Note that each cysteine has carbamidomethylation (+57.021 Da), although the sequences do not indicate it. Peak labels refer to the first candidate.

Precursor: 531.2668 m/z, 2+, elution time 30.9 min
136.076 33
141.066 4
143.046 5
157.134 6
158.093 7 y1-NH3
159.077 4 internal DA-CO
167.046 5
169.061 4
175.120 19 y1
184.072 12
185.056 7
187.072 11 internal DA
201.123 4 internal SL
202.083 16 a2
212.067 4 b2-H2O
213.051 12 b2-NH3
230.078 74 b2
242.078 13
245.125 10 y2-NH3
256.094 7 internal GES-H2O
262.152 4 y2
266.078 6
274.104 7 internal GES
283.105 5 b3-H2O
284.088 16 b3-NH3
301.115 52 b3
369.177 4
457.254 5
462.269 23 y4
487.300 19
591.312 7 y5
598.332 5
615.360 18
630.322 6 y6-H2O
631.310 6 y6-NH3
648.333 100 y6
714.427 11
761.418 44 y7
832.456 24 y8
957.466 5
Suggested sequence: NDAIGESLSR (0.95)
Mods: none | Elemental formula: C42H72N14O18 | Monoisotopic mass: 1060.5149 Da | Precursor mass error: +3.9 ppm | Share of listed intensity explained: 74% | Observed mass: 1060.519 Da

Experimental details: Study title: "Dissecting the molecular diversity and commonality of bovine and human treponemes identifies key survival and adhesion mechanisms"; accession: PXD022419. The sample: material: cell pellet. enzyme=trypsin. Source instrument: Q Exactive.